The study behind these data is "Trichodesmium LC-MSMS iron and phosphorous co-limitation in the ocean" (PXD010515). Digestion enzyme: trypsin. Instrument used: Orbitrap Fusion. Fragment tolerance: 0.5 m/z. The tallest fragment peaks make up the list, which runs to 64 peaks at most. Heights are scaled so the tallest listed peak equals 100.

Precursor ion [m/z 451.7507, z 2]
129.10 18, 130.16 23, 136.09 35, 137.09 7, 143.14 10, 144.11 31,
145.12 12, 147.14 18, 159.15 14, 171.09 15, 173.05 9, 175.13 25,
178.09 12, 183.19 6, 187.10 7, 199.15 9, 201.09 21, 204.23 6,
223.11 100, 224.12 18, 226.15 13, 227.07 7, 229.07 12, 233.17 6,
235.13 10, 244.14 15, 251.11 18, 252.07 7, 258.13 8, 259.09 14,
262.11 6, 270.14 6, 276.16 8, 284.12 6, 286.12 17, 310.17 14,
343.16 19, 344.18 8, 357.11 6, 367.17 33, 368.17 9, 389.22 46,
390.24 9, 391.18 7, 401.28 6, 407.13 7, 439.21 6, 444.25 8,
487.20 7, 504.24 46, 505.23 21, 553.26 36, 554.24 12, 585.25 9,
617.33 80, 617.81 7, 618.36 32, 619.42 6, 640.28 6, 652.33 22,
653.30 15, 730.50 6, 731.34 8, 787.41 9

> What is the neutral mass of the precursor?
Neutral mass: 901.487 Da; formula: (m/z − 1.00728) × 2.

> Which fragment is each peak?
y1 +R: 175.13
y2 +T: 276.16
y3 +I: 389.22
y4 +D: 504.24
y5 +I: 617.33
y6 +I: 730.50
y7 +G: 787.41
b2 +DG: 173.05
b3 +I: 286.12
y2-NH3: 259.09
y4-NH3: 487.20
a3 or y2-H2O: 258.13
y3 iso1: 390.24

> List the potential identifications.
DGIIDITR
Conf.: high, 99%
Other contenders: none close

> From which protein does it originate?
Cysteine desulfurase IscS (iscS, Q10XG6), residues 128 to 135.

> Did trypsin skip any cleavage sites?
The peptide contains none.